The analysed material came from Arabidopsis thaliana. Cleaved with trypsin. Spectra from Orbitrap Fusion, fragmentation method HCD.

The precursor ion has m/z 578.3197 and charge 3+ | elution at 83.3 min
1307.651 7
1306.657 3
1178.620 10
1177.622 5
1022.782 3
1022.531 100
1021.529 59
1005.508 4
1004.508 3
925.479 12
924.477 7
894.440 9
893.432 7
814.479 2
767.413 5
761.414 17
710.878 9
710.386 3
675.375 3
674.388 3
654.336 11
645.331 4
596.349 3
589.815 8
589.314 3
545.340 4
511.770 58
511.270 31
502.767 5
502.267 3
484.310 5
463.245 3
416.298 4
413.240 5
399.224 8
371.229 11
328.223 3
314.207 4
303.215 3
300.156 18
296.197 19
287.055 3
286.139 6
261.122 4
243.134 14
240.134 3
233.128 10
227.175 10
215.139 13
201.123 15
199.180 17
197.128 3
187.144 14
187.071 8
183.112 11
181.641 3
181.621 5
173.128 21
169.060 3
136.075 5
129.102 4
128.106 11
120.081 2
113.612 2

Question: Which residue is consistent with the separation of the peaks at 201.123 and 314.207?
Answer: A residue mass of 113.084, that of leucine or isoleucine (L/I), matches the observed gap of 113.084.

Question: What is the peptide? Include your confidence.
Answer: VTLLEGVPYSEELRK [0.99]

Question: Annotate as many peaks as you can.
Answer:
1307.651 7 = none
1306.657 3 = y11
1178.620 10 = none
1177.622 5 = y10
1022.782 3 = none
1022.531 100 = none
1021.529 59 = y8
1005.508 4 = y8-NH3 iso1
1004.508 3 = y8-NH3
925.479 12 = none
924.477 7 = y7
894.440 9 = none
893.432 7 = none
814.479 2 = none
767.413 5 = none
761.414 17 = y6
710.878 9 = none
710.386 3 = none
675.375 3 = none
674.388 3 = y5
654.336 11 = none
645.331 4 = none
596.349 3 = none
589.815 8 = none
589.314 3 = y10++
545.340 4 = y4
511.770 58 = none
511.270 31 = y8++
502.767 5 = none
502.267 3 = y8-H2O++
484.310 5 = none
463.245 3 = none
416.298 4 = y3
413.240 5 = int(LLEG)
399.224 8 = int(LEGV)
371.229 11 = none
328.223 3 = int(TLL)
314.207 4 = b3
303.215 3 = y2
300.156 18 = int(LEG)
296.197 19 = b3-H2O
287.055 3 = none
286.139 6 = int(EGV)
261.122 4 = none
243.134 14 = none
240.134 3 = none
233.128 10 = none
227.175 10 = none
215.139 13 = none
201.123 15 = b2
199.180 17 = none
197.128 3 = none
187.144 14 = none
187.071 8 = none
183.112 11 = b2-H2O
181.641 3 = none
181.621 5 = none
173.128 21 = a2
169.060 3 = none
136.075 5 = imm Y
129.102 4 = y1-H2O
128.106 11 = none
120.081 2 = none
113.612 2 = none

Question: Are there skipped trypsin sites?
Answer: Total missed: 1 (after R14).